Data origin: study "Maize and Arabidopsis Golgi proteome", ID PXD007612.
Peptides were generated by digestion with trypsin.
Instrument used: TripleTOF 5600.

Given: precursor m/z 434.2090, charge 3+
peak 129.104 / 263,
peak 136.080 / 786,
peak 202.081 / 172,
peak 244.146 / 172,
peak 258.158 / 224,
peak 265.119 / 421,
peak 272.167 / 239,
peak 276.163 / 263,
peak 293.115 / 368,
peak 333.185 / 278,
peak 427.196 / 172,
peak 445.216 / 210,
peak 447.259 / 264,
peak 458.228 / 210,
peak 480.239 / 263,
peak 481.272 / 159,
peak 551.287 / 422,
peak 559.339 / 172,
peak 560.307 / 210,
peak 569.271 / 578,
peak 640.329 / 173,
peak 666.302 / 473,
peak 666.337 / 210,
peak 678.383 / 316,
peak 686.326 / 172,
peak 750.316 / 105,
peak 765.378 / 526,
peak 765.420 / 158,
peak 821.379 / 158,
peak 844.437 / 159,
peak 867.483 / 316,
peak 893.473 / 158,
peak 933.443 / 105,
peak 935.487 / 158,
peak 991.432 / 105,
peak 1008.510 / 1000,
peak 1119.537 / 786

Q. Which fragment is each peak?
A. 129.104 (y1-H2O), 136.080 (a1), 265.119 (a2), 276.163 (y2), 293.115 (b2), 333.185 (y3), 458.228 (internal-DKVD), 480.239 (y4), 551.287 (y5), 569.271 (y10++), 666.302 (y6), 750.316 (b6), 765.378 (y7), 821.379 (b7), 893.473 (y8), 1008.510 (y9), 1119.537 (y10-H2O)

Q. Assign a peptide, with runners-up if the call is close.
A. YEDKVDAFGEK
Chance of being right: 99%
Runners-up: none in contention

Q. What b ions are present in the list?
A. b2, b6 and b7.

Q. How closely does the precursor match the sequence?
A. The calculated value is m/z 434.2067, and the resulting error is +5.3 ppm.

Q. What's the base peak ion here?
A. That peak, m/z 1008.510, is y9: the last 9 residues (DKVDAFGEK), charge 1+.